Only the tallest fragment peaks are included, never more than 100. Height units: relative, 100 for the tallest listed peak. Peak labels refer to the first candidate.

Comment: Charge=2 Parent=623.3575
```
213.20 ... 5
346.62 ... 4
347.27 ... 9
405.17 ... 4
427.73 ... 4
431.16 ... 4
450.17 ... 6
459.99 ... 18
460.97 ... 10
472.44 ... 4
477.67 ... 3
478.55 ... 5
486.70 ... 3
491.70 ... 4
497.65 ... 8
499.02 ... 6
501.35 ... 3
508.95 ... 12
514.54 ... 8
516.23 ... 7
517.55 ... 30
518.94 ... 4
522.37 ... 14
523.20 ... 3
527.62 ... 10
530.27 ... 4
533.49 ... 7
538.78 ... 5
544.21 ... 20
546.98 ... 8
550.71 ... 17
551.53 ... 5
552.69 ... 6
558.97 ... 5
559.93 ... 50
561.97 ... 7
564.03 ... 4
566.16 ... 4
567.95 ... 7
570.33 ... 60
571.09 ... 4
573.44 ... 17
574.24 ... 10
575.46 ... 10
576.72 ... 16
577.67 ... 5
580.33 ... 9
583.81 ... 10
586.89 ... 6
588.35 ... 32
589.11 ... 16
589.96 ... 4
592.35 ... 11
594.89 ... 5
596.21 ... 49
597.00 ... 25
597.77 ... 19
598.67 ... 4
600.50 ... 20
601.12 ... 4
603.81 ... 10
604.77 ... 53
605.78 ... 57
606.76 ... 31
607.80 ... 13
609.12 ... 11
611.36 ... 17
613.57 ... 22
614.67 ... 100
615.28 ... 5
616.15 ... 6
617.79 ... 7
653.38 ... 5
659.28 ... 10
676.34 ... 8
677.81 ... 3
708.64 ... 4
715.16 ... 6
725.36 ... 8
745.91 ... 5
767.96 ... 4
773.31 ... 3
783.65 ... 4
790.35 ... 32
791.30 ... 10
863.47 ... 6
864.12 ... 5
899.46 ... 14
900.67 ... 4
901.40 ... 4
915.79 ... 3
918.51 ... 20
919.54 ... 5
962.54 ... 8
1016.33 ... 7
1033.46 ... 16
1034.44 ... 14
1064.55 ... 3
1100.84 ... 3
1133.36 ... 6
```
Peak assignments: b2 (213.20) | y3 (347.27) | y8^2 (459.99) | y9^2 (517.55) | b5 (570.33) | y5 (575.46) | precursor-H2O^2 (614.67) | b6-H2O (653.38) | y6 (676.34) | y7 (790.35) | y7 13C (791.30) | b8 (899.46) | y8 (918.51) | y8 13C (919.54) | y9 (1033.46)
Best hit: IVDKNTVEVTK (prob. 0.99)
Theoretical neutral mass: 1244.6976 Da; Mass error: +2.3 ppm; Bond coverage: 6 of 10; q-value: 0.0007; Observed mass: 1244.700 Da; Residues whose order the peaks leave open: I1-V2, V7-E8, V9-K11

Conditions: The sample originates from Eubacterium limosum. The digestion used trypsin. Data were collected on Orbitrap Fusion. The fragment scans are low resolution (about ±0.5 m/z).